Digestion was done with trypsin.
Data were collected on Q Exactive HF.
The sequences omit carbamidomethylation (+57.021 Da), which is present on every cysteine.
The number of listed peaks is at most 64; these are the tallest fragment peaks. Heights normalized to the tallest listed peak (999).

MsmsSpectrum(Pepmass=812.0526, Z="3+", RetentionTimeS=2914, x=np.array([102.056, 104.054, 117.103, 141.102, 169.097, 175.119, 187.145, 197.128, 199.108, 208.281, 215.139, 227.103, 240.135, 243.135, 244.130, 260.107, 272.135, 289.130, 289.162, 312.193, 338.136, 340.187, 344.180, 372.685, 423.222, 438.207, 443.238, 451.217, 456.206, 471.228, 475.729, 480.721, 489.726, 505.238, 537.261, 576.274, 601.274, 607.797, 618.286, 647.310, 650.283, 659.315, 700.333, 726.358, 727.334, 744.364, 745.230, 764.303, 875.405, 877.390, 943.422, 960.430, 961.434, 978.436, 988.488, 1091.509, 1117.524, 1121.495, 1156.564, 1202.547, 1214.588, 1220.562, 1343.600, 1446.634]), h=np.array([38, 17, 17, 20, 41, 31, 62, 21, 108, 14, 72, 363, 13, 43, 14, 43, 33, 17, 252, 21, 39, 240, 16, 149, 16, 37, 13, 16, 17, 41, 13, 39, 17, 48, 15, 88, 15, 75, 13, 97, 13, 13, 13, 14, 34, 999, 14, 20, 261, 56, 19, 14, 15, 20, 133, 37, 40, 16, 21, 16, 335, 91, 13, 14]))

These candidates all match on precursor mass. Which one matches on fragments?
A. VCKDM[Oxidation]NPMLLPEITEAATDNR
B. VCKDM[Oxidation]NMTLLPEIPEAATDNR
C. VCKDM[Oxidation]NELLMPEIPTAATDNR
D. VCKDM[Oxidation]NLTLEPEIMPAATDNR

D; VCKDM[Oxidation]NLTLEPEIMPAATDNR. b and y ions with a match: 8 for A, 7 for B, 7 for C and 21 for D.

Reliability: 99%
What each peak is: 102.056 is Imm-E | 104.054 is Imm-M | 141.102 is internal-PA-CO | 169.097 is internal-PA | 175.119 is y1 | 187.145 is internal-LT-CO | 197.128 is internal-LT-H2O | 199.108 is internal-EP-CO | 215.139 is internal-LT | 227.103 is internal-EP | 240.135 is internal-PAA | 243.135 is internal-LE | 244.130 is internal-KD | 260.107 is b2 | 272.135 is y2-NH3 | 289.162 is y2 | 340.187 is internal-LEP | 344.180 is internal-TLE | 372.685 is y7^2 | 438.207 is y8^2 | 456.206 is internal-PAATD | 471.228 is internal-PEIM | 480.721 is b8-H2O^2 | 489.726 is b8^2 | 505.238 is y4 | 537.261 is b9-H2O^2 | 576.274 is y5 | 607.797 is y11^2 | 647.310 is y6 | 659.315 is b11^2 | 726.358 is y7-H2O | 727.334 is y7-NH3 | 744.364 is y7 | 764.303 is b6 | 875.405 is y8 | 877.390 is b7 | 960.430 is b8-H2O | 961.434 is b8-H2O M+1 | 978.436 is b8 | 988.488 is y9 | 1091.509 is b9 | 1117.524 is y10 | 1121.495 is b20-H2O^2 | 1156.564 is b10-CH4SO | 1202.547 is b10-H2O | 1214.588 is y11 | 1220.562 is b10